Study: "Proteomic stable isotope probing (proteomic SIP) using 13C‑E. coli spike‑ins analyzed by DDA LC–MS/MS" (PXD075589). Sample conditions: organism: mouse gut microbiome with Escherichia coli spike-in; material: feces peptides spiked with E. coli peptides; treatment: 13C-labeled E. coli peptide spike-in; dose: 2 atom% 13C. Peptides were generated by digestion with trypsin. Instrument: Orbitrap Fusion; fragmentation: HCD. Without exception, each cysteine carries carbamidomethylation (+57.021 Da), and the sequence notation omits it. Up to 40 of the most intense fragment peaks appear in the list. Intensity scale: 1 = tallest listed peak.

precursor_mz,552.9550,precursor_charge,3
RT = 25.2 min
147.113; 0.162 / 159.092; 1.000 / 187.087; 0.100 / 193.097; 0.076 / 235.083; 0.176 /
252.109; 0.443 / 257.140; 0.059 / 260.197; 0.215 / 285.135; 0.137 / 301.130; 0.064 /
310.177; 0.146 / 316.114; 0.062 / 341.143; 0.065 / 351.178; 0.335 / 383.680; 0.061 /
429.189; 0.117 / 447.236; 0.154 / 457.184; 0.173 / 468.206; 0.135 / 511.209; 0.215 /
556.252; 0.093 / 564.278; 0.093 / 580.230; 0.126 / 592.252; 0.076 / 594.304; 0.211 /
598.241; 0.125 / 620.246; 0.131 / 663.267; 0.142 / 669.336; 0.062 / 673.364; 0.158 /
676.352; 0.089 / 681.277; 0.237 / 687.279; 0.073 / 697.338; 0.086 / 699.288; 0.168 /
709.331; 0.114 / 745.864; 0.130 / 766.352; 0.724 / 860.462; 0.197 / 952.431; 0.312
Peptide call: HFGDVLQPAKPEYR (prob. 0.90)
Chemical formula: C76H113N21O21
Monoisotopic mass: 1655.8420 Da
Cleavages seen: 6 of 13
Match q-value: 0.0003
Observed mass: 1655.843 Da
Residues whose order the peaks leave open: H1-F2, G3-D4, P8-K10, P11-R14
Peak identities: 564.278 (y_4), 860.462 (y_7), 285.135 (b_2), 457.184 (b_4), 556.252 (b_5), 669.336 (b_6), 257.140 (a_2), 429.189 (a_4)